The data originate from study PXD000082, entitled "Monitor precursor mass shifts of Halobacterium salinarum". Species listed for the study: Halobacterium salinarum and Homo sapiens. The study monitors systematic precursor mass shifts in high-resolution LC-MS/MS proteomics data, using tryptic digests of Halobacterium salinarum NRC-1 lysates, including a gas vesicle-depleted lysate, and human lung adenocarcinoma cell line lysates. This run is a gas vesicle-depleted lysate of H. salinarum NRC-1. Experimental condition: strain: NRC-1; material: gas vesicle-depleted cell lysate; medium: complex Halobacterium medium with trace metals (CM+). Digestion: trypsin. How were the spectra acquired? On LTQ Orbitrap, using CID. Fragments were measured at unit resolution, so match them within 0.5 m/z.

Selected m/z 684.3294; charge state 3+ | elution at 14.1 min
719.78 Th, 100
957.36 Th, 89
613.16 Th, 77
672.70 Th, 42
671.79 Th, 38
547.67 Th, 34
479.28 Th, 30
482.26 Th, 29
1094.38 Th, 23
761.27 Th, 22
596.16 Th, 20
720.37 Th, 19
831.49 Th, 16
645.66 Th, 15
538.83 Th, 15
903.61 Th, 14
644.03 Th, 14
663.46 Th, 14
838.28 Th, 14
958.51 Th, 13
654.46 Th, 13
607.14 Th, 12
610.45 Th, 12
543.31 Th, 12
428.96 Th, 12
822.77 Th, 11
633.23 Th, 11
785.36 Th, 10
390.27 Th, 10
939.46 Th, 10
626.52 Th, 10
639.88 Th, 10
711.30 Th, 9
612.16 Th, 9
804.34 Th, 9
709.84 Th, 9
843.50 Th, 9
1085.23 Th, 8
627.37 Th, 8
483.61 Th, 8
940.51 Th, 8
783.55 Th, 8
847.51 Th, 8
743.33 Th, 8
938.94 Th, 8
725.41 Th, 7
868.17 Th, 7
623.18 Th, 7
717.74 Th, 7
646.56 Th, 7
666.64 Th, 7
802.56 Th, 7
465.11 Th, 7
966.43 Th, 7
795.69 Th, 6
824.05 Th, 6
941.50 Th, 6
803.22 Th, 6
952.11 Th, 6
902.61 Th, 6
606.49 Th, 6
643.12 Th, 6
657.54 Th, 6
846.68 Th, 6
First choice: QQPQMPQQQPVQDGASQR
How sure: very strong
PTMs: none | Formula: C83H135N29O30S | Error: +0.7 ppm | Bonds covered: 11 of 17 | Taxon: Halobacterium salinarum | Order taken from the database: Q1-Q4, P10-V11, D13-G14, S16-Q17
Marked peaks:
ion	m/z
y13^2	719.78
y9	957.36
b5	613.16
y12^2	671.79
b9^2	547.67
y9^2	479.28
b4	482.26
b9	1094.38
y7	761.27
b10^2 or b5-17	596.16
b15^2	831.49
b11^2	645.66
b9-18^2	538.83
b7	838.28
y9 M+1	958.51
y11^2	607.14
y10^2	543.31
y6	633.23
y14^2	785.36
b12^2	709.84
y7-18	743.33
b17^2	938.94
b4-17	465.11
b8	966.43
b14^2	795.69